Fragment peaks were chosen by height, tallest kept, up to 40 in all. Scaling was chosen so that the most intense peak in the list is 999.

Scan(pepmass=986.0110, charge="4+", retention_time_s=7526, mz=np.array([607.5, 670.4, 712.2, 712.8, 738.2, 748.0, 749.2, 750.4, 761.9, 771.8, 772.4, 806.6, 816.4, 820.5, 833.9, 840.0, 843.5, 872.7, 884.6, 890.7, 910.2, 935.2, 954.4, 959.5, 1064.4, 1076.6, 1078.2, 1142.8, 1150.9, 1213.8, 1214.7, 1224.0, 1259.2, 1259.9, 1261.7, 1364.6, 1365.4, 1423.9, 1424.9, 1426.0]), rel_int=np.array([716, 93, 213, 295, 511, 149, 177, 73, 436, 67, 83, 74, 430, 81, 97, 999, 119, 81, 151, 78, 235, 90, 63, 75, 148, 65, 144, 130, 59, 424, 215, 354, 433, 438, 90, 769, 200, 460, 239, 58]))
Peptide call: [TMT6plex]-QTM[Oxidation]PAFHPELVAAETSAQGAYAPIPSADPIAADK[TMT6plex] as its M+1 isotope [low]
Neutral mass: 3940.015 Da (M+1 peak)
Fragment matches: 607.5 [y10^2] | 712.8 [y12^2] | 748.0 [y13^2] | 749.2 [b11^2] | 843.5 [y6] | 884.6 [b14^2] | 935.2 [b15^2] | 1078.2 [b18^2 or y20-18^2] | 1213.8 [y10] | 1214.7 [y10 13C] | 1224.0 [b21^2] | 1259.2 [b22^2] | 1364.6 [b24^2] | 1423.9 [y12] | 1424.9 [y12 13C]

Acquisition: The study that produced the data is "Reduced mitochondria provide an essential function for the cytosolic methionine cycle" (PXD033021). The specimen is from Paratrimastix pyriformis. Sample details: material: cells; tmt channels: differential centrifugation subcellular fractions (LOPIT). Proteolysis: trypsin. Run on Orbitrap Fusion, fragmented with CID. Fragments were measured at unit resolution, so match them within 0.5 m/z.